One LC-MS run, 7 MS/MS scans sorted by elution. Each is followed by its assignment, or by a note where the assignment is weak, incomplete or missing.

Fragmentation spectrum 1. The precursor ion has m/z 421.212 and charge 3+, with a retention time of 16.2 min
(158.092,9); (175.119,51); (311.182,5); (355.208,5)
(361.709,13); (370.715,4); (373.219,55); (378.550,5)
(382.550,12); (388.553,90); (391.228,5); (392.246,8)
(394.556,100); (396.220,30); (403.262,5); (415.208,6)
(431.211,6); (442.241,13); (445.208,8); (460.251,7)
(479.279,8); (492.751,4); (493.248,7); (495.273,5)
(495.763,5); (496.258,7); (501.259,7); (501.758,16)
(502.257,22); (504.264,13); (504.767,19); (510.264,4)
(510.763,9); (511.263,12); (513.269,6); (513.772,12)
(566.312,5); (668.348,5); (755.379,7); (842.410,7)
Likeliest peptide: [TMTpro]-SSSRS[Phospho]PTR
ID confidence: 0.99
Runners-up: none
PTMs: a TMTpro tag on the N-terminus and phosphorylation on S5
Calculated monoisotopic mass: 1260.6148 Da
Explained intensity: 50%
Bonds covered: 6 of 7
Species: Homo sapiens
Neutral mass: 1260.614 Da
Labelled peaks: 175.119 -> y1 +R; 373.219 -> y3 +PT; 392.246 -> b1 +[TMTpro]-S; 479.279 -> b2 +S; 566.312 -> b3 +S; 361.709 -> b4^2 +R; 445.208 -> b5^2 +S[Phospho]; 158.092 -> y1-17; 355.208 -> y3-18; 442.241 -> y4-98; 396.220 -> b5-98^2; 495.273 -> b7-98^2; 388.553 -> parent-98^3; 415.208 -> parent-18^3

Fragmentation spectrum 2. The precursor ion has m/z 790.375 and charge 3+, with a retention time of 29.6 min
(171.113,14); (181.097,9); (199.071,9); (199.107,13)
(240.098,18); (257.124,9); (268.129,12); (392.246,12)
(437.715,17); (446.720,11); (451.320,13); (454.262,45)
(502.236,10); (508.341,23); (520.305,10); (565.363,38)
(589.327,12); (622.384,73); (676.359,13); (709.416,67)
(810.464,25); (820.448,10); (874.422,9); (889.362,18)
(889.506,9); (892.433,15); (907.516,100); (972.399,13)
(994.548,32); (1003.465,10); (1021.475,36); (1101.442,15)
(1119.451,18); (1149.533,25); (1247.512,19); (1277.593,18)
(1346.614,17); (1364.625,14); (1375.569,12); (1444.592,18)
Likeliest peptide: [TMTpro]-SQS[Phospho]SDTEQQSPTSGGGK[TMTpro]
ID confidence: 0.75
Runners-up: [TMTpro]-SQSS[Phospho]DTEQQSPTSGGGK[TMTpro], 0.25
Localization is not certain.
Species: Homo sapiens
Neutral mass: 2368.103 Da
Labelled peaks (first sequence): 451.320 -> y1 +K[TMTpro]; 508.341 -> y2 +G; 565.363 -> y3 +G; 622.384 -> y4 +G; 709.416 -> y5 +S; 810.464 -> y6 +T; 907.516 -> y7 +P; 454.262 -> y7^2; 994.548 -> y8 +S; 392.246 -> b1 +[TMTpro]-S; 520.305 -> b2 +Q; 889.362 -> b5 +S[Phospho]SD; 1119.451 -> b7 +TE; 1247.512 -> b8 +Q; 1375.569 -> b9 +Q; 889.506 -> y7-18; 589.327 -> b3-98; 676.359 -> b4-98; 892.433 -> b6-98; 972.399 -> b6-18; 1021.475 -> b7-98; 1101.442 -> b7-18; 1149.533 -> b8-98; 1277.593 -> b9-98; 1364.625 -> b10-98; 1444.592 -> b10-18; 171.113 -> internal PT-28; 181.097 -> internal PT-18; 199.107 -> internal PT; 257.124 -> internal QQ

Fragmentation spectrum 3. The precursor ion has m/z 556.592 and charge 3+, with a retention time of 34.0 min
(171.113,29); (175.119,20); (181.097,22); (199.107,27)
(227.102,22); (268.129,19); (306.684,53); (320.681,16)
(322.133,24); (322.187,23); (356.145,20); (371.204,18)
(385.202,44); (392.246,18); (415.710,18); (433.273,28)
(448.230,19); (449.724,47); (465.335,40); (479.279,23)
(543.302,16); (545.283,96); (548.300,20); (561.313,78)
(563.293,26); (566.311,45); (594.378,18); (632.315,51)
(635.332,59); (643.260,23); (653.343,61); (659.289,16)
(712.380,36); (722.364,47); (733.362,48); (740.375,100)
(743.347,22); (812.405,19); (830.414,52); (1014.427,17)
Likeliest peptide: [TMTpro]-SSSSSPTSPGS[Phospho]FR
ID confidence: 0.95
Runners-up: none
PTMs: a TMTpro tag on the N-terminus and phosphorylation on S11
Calculated monoisotopic mass: 1666.7524 Da
Explained intensity: 62%
Bonds covered: 8 of 12
Species: Homo sapiens
Neutral mass: 1666.754 Da
Labelled peaks: 175.119 -> y1 +R; 322.187 -> y2 +F; 643.260 -> y5 +PGS[Phospho]; 322.133 -> y5^2; 392.246 -> b1 +[TMTpro]-S; 479.279 -> b2 +S; 566.311 -> b3 +S; 653.343 -> b4 +S; 740.375 -> b5 +S; 448.230 -> y4-98; 545.283 -> y5-98; 632.315 -> y6-98; 733.362 -> y7-98; 830.414 -> y8-98; 415.710 -> y8-98^2; 548.300 -> b3-18; 635.332 -> b4-18; 722.364 -> b5-18; 712.380 -> a5; 171.113 -> internal PT-28; 181.097 -> internal PT-18; 199.107 -> internal PT

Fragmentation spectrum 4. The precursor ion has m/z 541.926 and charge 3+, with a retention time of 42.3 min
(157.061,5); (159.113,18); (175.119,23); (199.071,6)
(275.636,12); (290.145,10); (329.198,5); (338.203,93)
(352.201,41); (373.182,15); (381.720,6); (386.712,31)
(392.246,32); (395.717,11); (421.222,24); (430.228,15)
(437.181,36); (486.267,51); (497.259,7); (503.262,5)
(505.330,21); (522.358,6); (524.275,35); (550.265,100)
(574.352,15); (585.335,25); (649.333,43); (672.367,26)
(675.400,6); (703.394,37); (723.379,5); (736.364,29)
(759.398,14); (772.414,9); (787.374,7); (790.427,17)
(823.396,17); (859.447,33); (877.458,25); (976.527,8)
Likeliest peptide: [TMTpro]-SLS[Phospho]ESSVIM[Oxidation]DR
ID confidence: 0.99
Runners-up: none
PTMs: a TMTpro tag on the N-terminus, phosphorylation on S3 and oxidation on M9
Calculated monoisotopic mass: 1622.7547 Da
Explained intensity: 60%
Bonds covered: 9 of 10
Species: Homo sapiens
Neutral mass: 1622.756 Da
Labelled peaks: 175.119 -> y1 +R; 290.145 -> y2 +D; 437.181 -> y3 +M[Oxidation]; 550.265 -> y4 +I; 275.636 -> y4^2; 649.333 -> y5 +V; 736.364 -> y6 +S; 823.396 -> y7 +S; 392.246 -> b1 +[TMTpro]-S; 505.330 -> b2 +L; 373.182 -> y3-64; 486.267 -> y4-64; 585.335 -> y5-64; 672.367 -> y6-64; 759.398 -> y7-64; 574.352 -> b3-98; 703.394 -> b4-98; 790.427 -> b5-98; 877.458 -> b6-98; 976.527 -> b7-98

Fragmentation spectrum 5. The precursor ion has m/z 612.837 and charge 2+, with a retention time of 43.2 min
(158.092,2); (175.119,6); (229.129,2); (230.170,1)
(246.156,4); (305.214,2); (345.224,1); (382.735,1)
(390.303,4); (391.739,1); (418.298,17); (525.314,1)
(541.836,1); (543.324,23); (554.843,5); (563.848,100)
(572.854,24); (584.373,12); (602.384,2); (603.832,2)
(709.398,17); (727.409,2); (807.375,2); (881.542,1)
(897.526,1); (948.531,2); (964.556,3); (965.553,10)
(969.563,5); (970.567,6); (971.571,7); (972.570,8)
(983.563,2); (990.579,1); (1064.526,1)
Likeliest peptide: [TMTpro]-LPS[Phospho]PTVAR
ID confidence: 0.95
Runners-up: none
PTMs: a TMTpro tag on the N-terminus and phosphorylation on S3
Calculated monoisotopic mass: 1223.6600 Da
Explained intensity: 71%
Bonds covered: 5 of 7
Species: Homo sapiens
Neutral mass: 1223.659 Da
Labelled peaks: 175.119 -> y1 +R; 246.156 -> y2 +A; 345.224 -> y3 +V; 543.324 -> y5 +PT; 807.375 -> y7 +PS[Phospho]; 418.298 -> b1 +[TMTpro]-L; 158.092 -> y1-17; 229.129 -> y2-17; 525.314 -> y5-18; 709.398 -> y7-98; 584.373 -> b3-98; 881.542 -> b6-98; 390.303 -> a1; 563.848 -> parent-98^2; 603.832 -> parent-18^2; 305.214 -> cleaved tag

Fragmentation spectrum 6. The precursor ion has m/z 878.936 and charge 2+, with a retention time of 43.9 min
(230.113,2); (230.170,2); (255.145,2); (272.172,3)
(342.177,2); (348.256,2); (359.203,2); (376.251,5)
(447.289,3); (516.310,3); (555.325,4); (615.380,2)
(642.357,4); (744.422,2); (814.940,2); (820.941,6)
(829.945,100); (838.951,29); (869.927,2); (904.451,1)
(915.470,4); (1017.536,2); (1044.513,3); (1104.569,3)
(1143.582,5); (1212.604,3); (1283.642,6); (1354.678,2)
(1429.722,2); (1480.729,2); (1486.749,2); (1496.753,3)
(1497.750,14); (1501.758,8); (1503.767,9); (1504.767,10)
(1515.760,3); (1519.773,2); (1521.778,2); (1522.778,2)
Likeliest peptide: [TMTpro]-AAS[Phospho]VEC[Carbamidomethyl]ISPVSPR
ID confidence: 0.99
Runners-up: none
PTMs: a TMTpro tag on the N-terminus, phosphorylation on S3 and carbamidomethylation on C6
Calculated monoisotopic mass: 1755.8551 Da
Explained intensity: 62%
Bonds covered: 9 of 12
Species: Homo sapiens
Neutral mass: 1755.857 Da
Labelled peaks: 272.172 -> y2 +PR; 359.203 -> y3 +S; 555.325 -> y5 +PV; 642.357 -> y6 +S; 915.470 -> y8 +C[Carbamidomethyl]I; 1044.513 -> y9 +E; 1143.582 -> y10 +V; 376.251 -> b1 +[TMTpro]-A; 447.289 -> b2 +A; 255.145 -> y2-17; 342.177 -> y3-17; 1212.604 -> y11-98; 1283.642 -> y12-98; 516.310 -> b3-98; 615.380 -> b4-98; 744.422 -> b5-98; 904.451 -> b6-98; 1017.536 -> b7-98; 1104.569 -> b8-98; 348.256 -> a1; 829.945 -> parent-98^2; 869.927 -> parent-18^2

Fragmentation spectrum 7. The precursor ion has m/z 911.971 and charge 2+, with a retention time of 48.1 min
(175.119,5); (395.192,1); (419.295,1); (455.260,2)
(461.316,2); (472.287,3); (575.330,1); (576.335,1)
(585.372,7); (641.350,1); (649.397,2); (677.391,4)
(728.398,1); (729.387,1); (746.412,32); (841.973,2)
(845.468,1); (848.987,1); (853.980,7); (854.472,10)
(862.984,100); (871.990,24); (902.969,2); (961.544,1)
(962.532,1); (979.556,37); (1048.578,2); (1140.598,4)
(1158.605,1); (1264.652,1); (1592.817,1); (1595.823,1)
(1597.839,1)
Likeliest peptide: [TMTpro]-RSES[Phospho]PPAELPSLR
ID confidence: 0.99
Runners-up: none
PTMs: a TMTpro tag on the N-terminus and phosphorylation on S4
Calculated monoisotopic mass: 1821.9311 Da
Explained intensity: 78%
Bonds covered: 6 of 12
Species: Homo sapiens
Neutral mass: 1821.927 Da
Labelled peaks: 175.119 -> y1 +R; 472.287 -> y4 +PSL; 585.372 -> y5 +L; 979.556 -> y9; 461.316 -> b1 +[TMTpro]-R; 677.391 -> b3 +SE; 455.260 -> y4-17; 961.544 -> y9-18; 962.532 -> y9-17; 1048.578 -> y10-98; 1264.652 -> y12-98; 746.412 -> b4-98; 1140.598 -> b8-98; 649.397 -> a3; 862.984 -> parent-98^2; 902.969 -> parent-18^2; 395.192 -> internal PPAE

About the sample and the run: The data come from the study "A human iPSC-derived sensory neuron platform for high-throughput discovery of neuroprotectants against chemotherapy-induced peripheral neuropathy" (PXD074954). The sample derives from Homo sapiens. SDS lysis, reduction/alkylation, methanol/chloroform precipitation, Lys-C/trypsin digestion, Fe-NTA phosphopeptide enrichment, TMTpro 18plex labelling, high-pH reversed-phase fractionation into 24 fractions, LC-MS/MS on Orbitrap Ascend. Conditions of this sample: run type: fraction series; extract: Fe-NTA phosphopeptide enrichment; fraction: 21. Proteins were proteolysed with trypsin. Run on Orbitrap Ascend, fragmented with HCD.